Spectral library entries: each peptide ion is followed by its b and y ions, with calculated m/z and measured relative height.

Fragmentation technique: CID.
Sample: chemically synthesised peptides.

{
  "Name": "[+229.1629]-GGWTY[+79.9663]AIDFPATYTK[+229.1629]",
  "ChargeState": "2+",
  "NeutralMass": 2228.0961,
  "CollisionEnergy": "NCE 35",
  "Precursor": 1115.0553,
  "data": [[1056.593,999,"y7"],[1173.518,649,"b8"],[909.524,420,"y6"],[1058.491,330,"b7"],[376.276,260,"y1"],[1320.586,230,"b9"],[1171.620,170,"y8"],[945.407,120,"b6"],[741.434,80,"y4"],[477.323,70,"y2"],[812.472,70,"y5"],[943.452,70,"y13^2"],[1284.704,70,"y9"],[530.292,60,"b3"],[640.387,60,"y3"],[1355.741,60,"y10"],[631.340,50,"b4"],[874.370,50,"b5"],[971.963,50,"y14^2"],[799.889,30,"y11^2"],[1488.676,30,"b11"],[1598.771,30,"y11"],[1699.818,30,"y12"],[586.313,20,"y8^2"],[642.855,20,"y9^2"],[850.413,20,"y12^2"],[1417.639,20,"b10"],[1853.835,20,"b14"],[1885.897,20,"y13"],[344.213,10,"b2"],[528.800,10,"y7^2"],[678.374,10,"y10^2"]]
}

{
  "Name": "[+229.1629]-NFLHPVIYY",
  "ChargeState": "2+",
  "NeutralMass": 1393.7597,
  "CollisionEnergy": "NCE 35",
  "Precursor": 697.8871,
  "data": [[526.284,999,"y8^2"],[469.276,689,"b6^2"],[607.350,589,"b8^2"],[741.424,539,"b4"],[654.350,190,"y5"],[371.216,170,"b4^2"],[604.366,150,"b3"],[937.546,90,"b6"],[419.742,70,"b5^2"],[491.282,30,"b2"],[1050.630,30,"b7"],[345.145,20,"y2"],[458.229,20,"y3"],[791.409,20,"y6"],[1051.561,20,"y8"]]
}

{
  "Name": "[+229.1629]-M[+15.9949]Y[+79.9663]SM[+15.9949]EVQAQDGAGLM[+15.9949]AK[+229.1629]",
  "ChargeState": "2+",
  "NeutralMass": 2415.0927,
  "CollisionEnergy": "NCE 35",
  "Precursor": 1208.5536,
  "data": [[892.512,999,"y7"],[1524.595,579,"b10"],[1135.598,370,"y9"],[1082.414,220,"b6"],[764.454,140,"y5"],[1007.539,110,"y8"],[1334.694,110,"y11"],[1281.509,90,"b8"],[1409.568,90,"b9"],[447.313,80,"y2"],[594.348,70,"y3"],[1433.762,70,"y12"],[1652.653,70,"b12"],[983.345,60,"b5"],[376.276,50,"y1"],[707.432,40,"y4"],[835.491,30,"y6"],[854.303,30,"b4"],[1562.805,30,"y13"],[1822.759,30,"b14"],[620.235,20,"b2"],[1020.454,20,"y16^2"],[1581.616,20,"b11"],[1709.840,20,"y14"],[1796.872,10,"y15"]]
}

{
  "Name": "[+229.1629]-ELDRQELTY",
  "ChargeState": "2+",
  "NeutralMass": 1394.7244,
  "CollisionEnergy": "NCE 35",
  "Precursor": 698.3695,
  "data": [[587.324,999,"b3"],[809.415,878,"y6"],[500.767,827,"b6^2"],[607.833,616,"b8^2"],[557.309,555,"b7^2"],[1037.526,232,"y8"],[359.213,192,"b1"],[372.216,131,"b4^2"],[436.245,111,"b5^2"],[1113.610,111,"b7"],[472.297,101,"b2"],[743.425,101,"b4"],[283.129,81,"y2"],[924.442,81,"y7"],[1000.526,71,"b6"],[653.314,30,"y5"],[871.484,20,"b5"],[1214.658,20,"b8"]]
}

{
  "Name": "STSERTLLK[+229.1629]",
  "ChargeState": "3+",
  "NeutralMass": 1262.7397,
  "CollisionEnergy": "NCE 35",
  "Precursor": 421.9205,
  "data": [[538.337,999,"y7^2"],[376.276,280,"y1"],[489.360,280,"y2"],[388.201,230,"b7^2"],[189.087,80,"b2"],[444.743,70,"b8^2"],[245.184,60,"y2^2"],[405.162,60,"b4"],[494.821,50,"y6^2"],[430.300,40,"y5^2"],[775.394,30,"b7"],[331.659,20,"b6^2"],[352.249,20,"y4^2"],[561.263,20,"b5"],[301.726,10,"y3^2"],[588.861,10,"y8^2"],[662.310,10,"b6"]]
}

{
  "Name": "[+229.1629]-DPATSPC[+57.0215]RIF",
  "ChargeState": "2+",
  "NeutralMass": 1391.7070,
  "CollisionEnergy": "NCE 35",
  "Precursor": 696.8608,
  "data": [[1048.524,999,"y9"],[345.197,589,"b1"],[557.779,480,"b8^2"],[614.335,180,"b4"],[701.367,60,"b5"],[779.387,60,"y6"],[513.287,50,"b3"],[880.435,50,"y7"],[958.450,30,"b7"],[951.472,20,"y8"],[435.271,10,"y3"],[442.250,10,"b2"]]
}

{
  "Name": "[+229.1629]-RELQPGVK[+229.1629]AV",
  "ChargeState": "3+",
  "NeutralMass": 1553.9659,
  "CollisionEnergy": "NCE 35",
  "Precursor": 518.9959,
  "data": [[378.732,999,"b4^2"],[799.524,914,"y6"],[546.381,796,"y3"],[455.769,576,"b6^2"],[400.266,559,"y6^2"],[756.457,525,"b4"],[702.471,440,"y5"],[505.303,372,"b7^2"],[645.450,288,"y4"],[258.161,220,"b2^2"],[314.703,203,"b3^2"],[628.398,203,"b3"],[427.258,186,"b5^2"],[323.228,152,"y4^2"],[386.271,135,"b1"],[683.932,135,"b8^2"],[910.531,102,"b6"],[193.639,51,"b1^2"],[585.358,51,"y9^2"],[719.451,51,"b9^2"],[1009.599,51,"b7"],[1040.667,51,"y8"],[189.123,34,"y2"],[351.739,34,"y5^2"],[464.295,34,"y7^2"],[927.582,17,"y7"]]
}

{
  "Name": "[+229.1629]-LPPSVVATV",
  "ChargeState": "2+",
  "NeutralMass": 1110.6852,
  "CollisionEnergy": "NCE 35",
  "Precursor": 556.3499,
  "data": [[893.566,999,"b7"],[822.529,700,"b6"],[723.460,500,"b5"],[219.134,400,"y2"],[343.254,300,"b1"],[290.171,200,"y3"],[389.239,200,"y4"],[769.445,200,"y8"]]
}

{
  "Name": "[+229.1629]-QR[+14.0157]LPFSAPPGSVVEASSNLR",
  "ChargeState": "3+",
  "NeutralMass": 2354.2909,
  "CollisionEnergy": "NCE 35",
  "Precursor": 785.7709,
  "data": [[656.846,999,"y13^2"],[1043.620,719,"b7"],[522.314,360,"b7^2"],[647.347,330,"y6"],[1215.633,310,"y12"],[691.393,280,"b11^2"],[875.458,280,"y8"],[740.927,250,"b12^2"],[776.390,250,"y7"],[570.840,190,"b8^2"],[854.983,180,"b14^2"],[1312.686,170,"y13"],[974.527,130,"y9"],[486.795,120,"b6^2"],[890.501,120,"b15^2"],[576.310,100,"y5"],[608.320,100,"y12^2"],[1118.580,100,"y11"],[692.365,90,"y14^2"],[735.881,80,"y15^2"],[972.583,80,"b6"],[487.767,70,"y9^2"],[1061.559,70,"y10"],[1034.555,60,"b18^2"],[1091.097,60,"b19^2"],[489.278,50,"y4"],[738.482,50,"b4"],[885.551,50,"b5"],[790.462,40,"b13^2"],[857.942,40,"y17^2"],[438.233,30,"y8^2"],[443.279,30,"b5^2"],[528.346,30,"b2"],[641.430,30,"b3"],[999.542,30,"y19^2"],[288.203,20,"y2"],[321.218,20,"b3^2"],[369.745,20,"b4^2"],[402.246,20,"y3"],[559.794,20,"y11^2"],[619.366,20,"b9^2"],[809.415,20,"y16^2"],[914.484,20,"y18^2"],[934.017,20,"b16^2"],[977.533,20,"b17^2"],[1294.747,20,"b10"],[1383.723,20,"y14"],[358.229,10,"b1"]]
}

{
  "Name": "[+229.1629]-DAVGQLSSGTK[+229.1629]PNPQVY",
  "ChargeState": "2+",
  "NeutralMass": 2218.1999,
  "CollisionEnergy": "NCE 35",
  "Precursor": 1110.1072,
  "data": [[1019.570,999,"b16^2"],[970.036,739,"b15^2"],[857.480,490,"b13^2"],[1502.858,280,"b11"],[700.383,170,"b5"],[751.933,140,"b11^2"],[813.467,130,"b6"],[1406.748,110,"y11"],[900.499,100,"b7"],[800.459,90,"b12^2"],[1074.615,80,"y7"],[515.303,70,"b3"],[717.357,70,"y6"],[1319.716,70,"y10"],[1704.912,70,"y14"],[1713.954,70,"b13"],[416.234,60,"b2"],[506.261,60,"y4"],[1232.684,60,"y9"],[1519.832,60,"y12"],[345.197,50,"b1"],[572.324,40,"b4"],[906.007,40,"b14^2"],[987.531,40,"b8"],[1145.600,40,"b10"],[1875.017,40,"y16"],[1044.552,30,"b9"],[660.361,20,"y10^2"],[1175.662,20,"y8"],[1647.890,20,"y13"],[1803.980,20,"y15"],[938.012,10,"y16^2"]]
}

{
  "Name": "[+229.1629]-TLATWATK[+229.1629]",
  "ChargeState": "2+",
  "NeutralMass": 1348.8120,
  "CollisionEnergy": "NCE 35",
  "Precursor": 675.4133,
  "data": [[835.488,999,"y5"],[515.339,894,"b3"],[548.361,841,"y3"],[734.440,789,"y4"],[906.525,789,"y6"],[616.387,736,"b4"],[477.323,631,"y2"],[444.302,526,"b2"],[1019.609,526,"y7"],[873.503,473,"b6"],[331.218,421,"b1"],[376.276,368,"y1"],[802.466,368,"b5"],[974.551,263,"b7"]]
}

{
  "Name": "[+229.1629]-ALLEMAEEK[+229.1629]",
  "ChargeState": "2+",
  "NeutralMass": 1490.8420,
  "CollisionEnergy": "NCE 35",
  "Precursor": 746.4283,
  "data": [[656.418,999,"b4"],[836.439,739,"y5"],[1078.565,709,"y7"],[965.481,699,"y6"],[705.398,619,"y4"],[414.291,579,"b2"],[376.276,519,"y1"],[987.538,509,"b7"],[505.318,490,"y2"],[527.375,490,"b3"],[1191.649,460,"y8"],[301.207,450,"b1"],[787.459,440,"b5"],[1116.581,420,"b8"],[634.361,400,"y3"],[858.496,370,"b6"],[539.786,10,"y7^2"]]
}

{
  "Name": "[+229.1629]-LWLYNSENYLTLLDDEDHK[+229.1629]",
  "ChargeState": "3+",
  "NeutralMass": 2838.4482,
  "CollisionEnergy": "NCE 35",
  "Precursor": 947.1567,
  "data": [[1100.542,999,"y7"],[987.458,978,"y6"],[805.481,914,"b4"],[1249.641,914,"b8"],[919.524,871,"b5"],[513.335,744,"y2"],[1314.674,531,"y9"],[376.276,510,"y1"],[642.418,468,"b3"],[872.431,425,"y5"],[1232.597,404,"b18^2"],[1135.599,361,"b7"],[529.334,340,"b2"],[795.914,340,"y11^2"],[1213.626,340,"y8"],[436.719,319,"y5^2"],[657.841,319,"y9^2"],[550.775,276,"y7^2"],[1099.526,276,"y16^2"],[1412.705,276,"b9"],[1156.068,234,"y17^2"],[714.383,213,"y10^2"],[757.404,213,"y4"],[343.254,191,"b1"],[494.233,191,"y6^2"],[628.362,191,"y3"],[852.936,191,"y12^2"],[917.457,170,"y13^2"],[1006.556,170,"b6"],[1249.108,170,"y18^2"],[1525.789,170,"b10"],[607.317,149,"y8^2"],[1017.995,149,"y15^2"],[1427.758,149,"y10"],[1626.837,106,"b11"],[1739.921,106,"b12"],[379.206,64,"y4^2"],[960.973,64,"y14^2"],[1590.821,43,"y11"],[1853.005,43,"b13"],[1968.032,43,"b14"],[314.684,21,"y3^2"]]
}